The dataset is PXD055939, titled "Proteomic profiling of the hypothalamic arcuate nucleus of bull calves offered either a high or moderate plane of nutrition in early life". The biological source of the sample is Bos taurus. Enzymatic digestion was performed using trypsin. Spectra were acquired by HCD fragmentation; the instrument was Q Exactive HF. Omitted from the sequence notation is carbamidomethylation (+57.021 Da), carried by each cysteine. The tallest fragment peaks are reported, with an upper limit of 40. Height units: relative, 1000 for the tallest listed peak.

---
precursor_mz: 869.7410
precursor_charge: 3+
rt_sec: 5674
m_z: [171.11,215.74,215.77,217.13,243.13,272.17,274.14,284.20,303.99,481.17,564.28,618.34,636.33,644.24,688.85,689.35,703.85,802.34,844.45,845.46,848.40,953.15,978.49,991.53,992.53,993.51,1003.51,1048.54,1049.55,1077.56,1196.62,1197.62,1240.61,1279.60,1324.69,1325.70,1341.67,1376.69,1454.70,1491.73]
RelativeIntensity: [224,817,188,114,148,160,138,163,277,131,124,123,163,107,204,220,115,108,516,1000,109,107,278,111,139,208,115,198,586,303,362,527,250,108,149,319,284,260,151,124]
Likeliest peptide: QTEAPAGTCTVDPFEAQWAALESK
Estimated confidence: uncertain, 60%
Runners-up: none
Neutral mass: 2606.201 Da
Peak identities:
y12+	1376.69
y12++ isotope	689.35
y12++	688.85
y13+	1491.73
y6+	618.34
y9+	1003.51